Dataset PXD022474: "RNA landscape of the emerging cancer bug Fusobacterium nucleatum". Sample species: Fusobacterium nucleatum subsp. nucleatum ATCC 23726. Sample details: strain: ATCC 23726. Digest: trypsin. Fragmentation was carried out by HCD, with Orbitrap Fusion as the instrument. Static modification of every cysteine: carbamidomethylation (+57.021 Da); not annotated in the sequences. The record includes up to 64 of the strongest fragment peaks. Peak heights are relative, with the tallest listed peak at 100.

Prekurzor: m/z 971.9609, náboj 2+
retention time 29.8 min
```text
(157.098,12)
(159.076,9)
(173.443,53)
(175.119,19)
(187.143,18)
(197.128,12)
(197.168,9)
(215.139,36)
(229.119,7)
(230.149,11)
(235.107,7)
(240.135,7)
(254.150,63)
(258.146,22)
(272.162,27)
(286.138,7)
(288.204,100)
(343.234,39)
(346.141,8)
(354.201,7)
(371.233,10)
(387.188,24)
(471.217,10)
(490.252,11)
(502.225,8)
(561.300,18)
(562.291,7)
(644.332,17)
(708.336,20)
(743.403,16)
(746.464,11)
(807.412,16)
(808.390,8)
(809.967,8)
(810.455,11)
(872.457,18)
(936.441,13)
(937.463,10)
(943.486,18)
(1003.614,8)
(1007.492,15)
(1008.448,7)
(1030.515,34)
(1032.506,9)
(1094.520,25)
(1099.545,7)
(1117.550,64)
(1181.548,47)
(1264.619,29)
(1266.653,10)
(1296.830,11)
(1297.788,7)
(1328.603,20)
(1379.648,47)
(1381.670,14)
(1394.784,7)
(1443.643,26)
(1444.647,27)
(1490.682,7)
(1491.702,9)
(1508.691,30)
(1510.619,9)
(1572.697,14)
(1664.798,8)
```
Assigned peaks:
  175.119 y1 +R
  288.204 y2 +L
  490.252 y4 +SD
  561.300 y5 +A
  708.336 y6 +M(ox)
  807.412 y7 +V
  1007.492 y9 +AE
  1094.520 y10 +S
  1181.548 y11 +S
  1328.603 y12 +F
  1443.643 y13 +N(deam)
  1572.697 y14 +E
  215.139 b2 +IT
  272.162 b3 +G
  371.233 b4 +V
  936.441 b9
  743.403 y7-CH4SO
  943.486 y9-CH4SO
  1030.515 y10-CH4SO
  1117.550 y11-CH4SO
  1264.619 y12-CH4SO
  1379.648 y13-CH4SO
  1508.691 y14-CH4SO
  197.128 b2-H2O
  254.150 b3-H2O
  187.143 a2
  343.234 a4
  157.098 int. GV
  159.076 int. TG
  229.119 int. VE
  235.107 int. FS
  240.135 int. TGV-H2O
  258.146 int. TGV
  286.138 int. GVE
  387.188 int. TGVE
  1444.647 y13 isotope
Ranking:
1. ITGVEN(deam)FSSAEVM(ox)ASDLR - almost certain
Formula: C81H131N21O32S | Calculated mass: 1941.8990 Da | Precursor mass error: +4.3 ppm | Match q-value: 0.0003 | Neutral mass: 1941.907 Da